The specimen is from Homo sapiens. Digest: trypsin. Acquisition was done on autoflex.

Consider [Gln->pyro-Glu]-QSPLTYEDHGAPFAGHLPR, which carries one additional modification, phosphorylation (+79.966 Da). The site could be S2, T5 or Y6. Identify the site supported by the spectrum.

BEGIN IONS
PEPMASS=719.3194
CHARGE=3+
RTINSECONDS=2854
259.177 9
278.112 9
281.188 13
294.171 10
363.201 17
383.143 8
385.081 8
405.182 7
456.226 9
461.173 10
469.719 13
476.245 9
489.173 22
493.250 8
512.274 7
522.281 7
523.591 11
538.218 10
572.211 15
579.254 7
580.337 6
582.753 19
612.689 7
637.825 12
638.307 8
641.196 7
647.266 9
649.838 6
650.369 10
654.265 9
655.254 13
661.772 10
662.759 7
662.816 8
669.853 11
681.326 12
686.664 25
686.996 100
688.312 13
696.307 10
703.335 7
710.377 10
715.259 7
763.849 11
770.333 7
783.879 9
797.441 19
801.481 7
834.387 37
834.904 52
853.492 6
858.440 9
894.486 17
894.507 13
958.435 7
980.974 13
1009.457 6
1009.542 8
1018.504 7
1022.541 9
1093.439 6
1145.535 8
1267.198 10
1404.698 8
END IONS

The modification must be on S2, not on T5, to fit b4+ at 489.173 and y15++ at 834.387. b4+ at 489.173, y14++ at 783.879 and y15++ at 834.387 can be matched with the modification on S2, but not with it on Y6. Site: S2. Peptide: [Gln->pyro-Glu]-QS[Phospho]PLTYEDHGAPFAGHLPR.

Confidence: confident, 99%
Assignments:
mz,ion
650.369,y6+
797.441,y7+
894.486,y8+
1022.541,y10+
637.825,y12++
783.879,y14++
834.387,y15++
489.173,b4+
278.112,b3-H3PO4+
572.211,b5-H2O+
1093.439,b10-H3PO4+
582.753,b11-H3PO4++
686.664,p-H3PO4+++